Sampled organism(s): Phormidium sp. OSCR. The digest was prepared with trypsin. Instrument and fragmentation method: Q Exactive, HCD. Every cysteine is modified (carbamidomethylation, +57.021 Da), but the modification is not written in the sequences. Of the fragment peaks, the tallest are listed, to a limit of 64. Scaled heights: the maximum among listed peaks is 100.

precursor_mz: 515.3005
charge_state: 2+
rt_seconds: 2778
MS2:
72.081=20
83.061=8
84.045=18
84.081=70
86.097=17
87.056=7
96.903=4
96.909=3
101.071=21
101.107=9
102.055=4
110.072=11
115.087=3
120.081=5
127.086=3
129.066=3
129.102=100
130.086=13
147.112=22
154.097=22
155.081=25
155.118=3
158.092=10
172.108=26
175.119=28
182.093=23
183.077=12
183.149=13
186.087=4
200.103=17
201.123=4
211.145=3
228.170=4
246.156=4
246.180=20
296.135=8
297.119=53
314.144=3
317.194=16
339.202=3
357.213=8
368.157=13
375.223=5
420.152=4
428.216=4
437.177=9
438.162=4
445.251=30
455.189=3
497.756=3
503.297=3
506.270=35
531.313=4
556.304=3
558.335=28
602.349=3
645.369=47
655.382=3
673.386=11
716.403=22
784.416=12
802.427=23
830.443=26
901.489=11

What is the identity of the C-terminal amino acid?
Lysine, i.e. K.

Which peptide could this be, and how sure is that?
KVEAAGVEVK 99%

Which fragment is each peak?
y_1-H2O 129.102
Imm-K-NH3 84.081
y_8 802.427
y_1 147.112
y_2 246.180
Imm-V 72.081
Imm-E-H2O 84.045
y_1-NH3 130.086
b_8 784.416
y_7 673.386
y_9 901.489
a_1 101.107
b_3 357.213
y_3 375.223
b_2 228.170
y_5 531.313
Imm-E 102.055
y_6 602.349
b_7 655.382
b_3-H2O 339.202
b_2-NH3 211.145
b_6 556.304
Probably mixed in: QANASLQAAR (2+, m/z 515.28): y_1 175.119, b_2 200.103, y_2 246.156, b_3 314.144, y_3 317.194, y_4 445.251, y_5 558.335, y_6 645.369, y_7 716.403, y_8 830.443